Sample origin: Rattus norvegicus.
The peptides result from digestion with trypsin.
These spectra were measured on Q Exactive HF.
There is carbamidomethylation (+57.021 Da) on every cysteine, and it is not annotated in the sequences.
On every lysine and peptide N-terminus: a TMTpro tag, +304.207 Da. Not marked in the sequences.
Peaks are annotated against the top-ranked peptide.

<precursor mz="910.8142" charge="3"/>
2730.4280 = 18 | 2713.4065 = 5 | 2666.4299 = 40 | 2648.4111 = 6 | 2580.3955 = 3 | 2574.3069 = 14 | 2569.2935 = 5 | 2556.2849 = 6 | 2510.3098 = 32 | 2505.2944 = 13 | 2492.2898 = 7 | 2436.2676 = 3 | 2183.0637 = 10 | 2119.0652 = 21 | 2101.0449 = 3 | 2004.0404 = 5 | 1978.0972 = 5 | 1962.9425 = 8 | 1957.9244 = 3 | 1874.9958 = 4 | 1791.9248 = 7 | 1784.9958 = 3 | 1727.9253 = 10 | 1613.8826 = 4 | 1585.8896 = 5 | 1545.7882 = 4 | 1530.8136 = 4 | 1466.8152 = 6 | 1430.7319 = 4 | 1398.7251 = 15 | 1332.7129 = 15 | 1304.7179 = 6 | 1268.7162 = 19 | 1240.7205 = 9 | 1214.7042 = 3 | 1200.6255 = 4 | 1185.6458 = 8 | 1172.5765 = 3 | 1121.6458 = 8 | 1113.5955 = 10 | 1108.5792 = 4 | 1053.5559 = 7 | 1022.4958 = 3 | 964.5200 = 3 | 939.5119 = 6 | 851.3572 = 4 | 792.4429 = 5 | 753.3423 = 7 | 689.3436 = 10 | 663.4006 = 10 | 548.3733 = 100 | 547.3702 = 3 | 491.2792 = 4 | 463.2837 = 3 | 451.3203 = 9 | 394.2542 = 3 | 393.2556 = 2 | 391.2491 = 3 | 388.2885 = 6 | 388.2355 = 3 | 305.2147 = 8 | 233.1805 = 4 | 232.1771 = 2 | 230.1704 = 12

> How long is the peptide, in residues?
15 residues long.

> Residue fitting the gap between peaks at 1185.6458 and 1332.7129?
It works out to 147.0671, which fits phenylalanine (F) (residue mass 147.0684).

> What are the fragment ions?
451.3203  y1 +K
548.3733  y2 +P
663.4006  y3 +D
792.4429  y4 +E
939.5119  y5 +F
1053.5559  y6 +N
1200.6255  y7 +F
1398.7251  y9 +PT
1545.7882  y10 +F
1978.0972  y11 +K
491.2792  b2 +GE
753.3423  b4 +M(ox)D
1185.6458  b5 +K
1332.7129  b6 +F
1530.8136  b8 +PT
1791.9248  b10 +FN
2183.0637  b13 +FED
689.3436  b4-64
1121.6458  b5-64
1268.7162  b6-64
1466.8152  b8-64
1613.8826  b9-64
1727.9253  b10-64
1874.9958  b11-64
2004.0404  b12-64
2119.0652  b13-64
463.2837  a2
1304.7179  a6
2730.4280  parent
305.2147  tag ion

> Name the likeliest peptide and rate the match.
1. GEM(ox)DKFPTFNFEDPK, secure, 99%